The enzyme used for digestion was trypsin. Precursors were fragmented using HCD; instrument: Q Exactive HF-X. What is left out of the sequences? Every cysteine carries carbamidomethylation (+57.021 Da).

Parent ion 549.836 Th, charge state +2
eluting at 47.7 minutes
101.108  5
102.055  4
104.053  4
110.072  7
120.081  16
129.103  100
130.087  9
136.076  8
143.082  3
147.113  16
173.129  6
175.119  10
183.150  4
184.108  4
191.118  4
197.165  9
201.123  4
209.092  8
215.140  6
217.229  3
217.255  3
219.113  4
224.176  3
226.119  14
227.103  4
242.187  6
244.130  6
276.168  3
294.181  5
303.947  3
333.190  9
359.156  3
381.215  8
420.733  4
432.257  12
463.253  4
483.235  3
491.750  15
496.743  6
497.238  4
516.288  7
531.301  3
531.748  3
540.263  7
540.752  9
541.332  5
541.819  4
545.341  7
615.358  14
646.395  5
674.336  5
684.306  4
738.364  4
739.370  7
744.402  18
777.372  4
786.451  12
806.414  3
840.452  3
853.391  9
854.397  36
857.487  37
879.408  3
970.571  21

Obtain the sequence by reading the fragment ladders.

The precursor at m/z 549.836 with charge 2+ has a neutral mass of 1097.657 Da.

From a start of water plus a proton (19.018), the y ions read from the C-terminal end:
y1 175.119: +156.101 = R
y(n) 516.288: +341.169 = unidentified residues
y(n) 615.358: +99.070 = V
y(n) 744.402: +129.044 = E
y(n) 857.487: +113.085 = L/I
y(n) 970.571: +113.084 = L/I
Beyond the last y ion, up to the whole peptide (MH+): 128.09 = K

These steps get as far as KLLEV(341.169 Da)R, leaving the gaps open. I and L are not distinguished.

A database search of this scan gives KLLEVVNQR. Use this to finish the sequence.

VNQ accounts for the 341.169 gap (calc. 341.170).
Calculated mass 1097.656 Da; observed 1097.657 Da.

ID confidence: high
Interpreted peaks:
- a1, 101.108
- immonium E, 102.055
- y1, 175.119
- b2-H2O, 224.176
- b2, 242.187
- y7-NH3^2, 420.733
- y4, 516.288
- y5, 615.358
- y6, 744.402
- y7-NH3, 840.452
- y7, 857.487
- y8, 970.571
Looks chimeric with: ATADDELSFK, charge 2, m/z 548.76; its peaks: y1 147.113, b3 244.130, y2 294.181, b4 359.156, y3 381.215, y7 853.391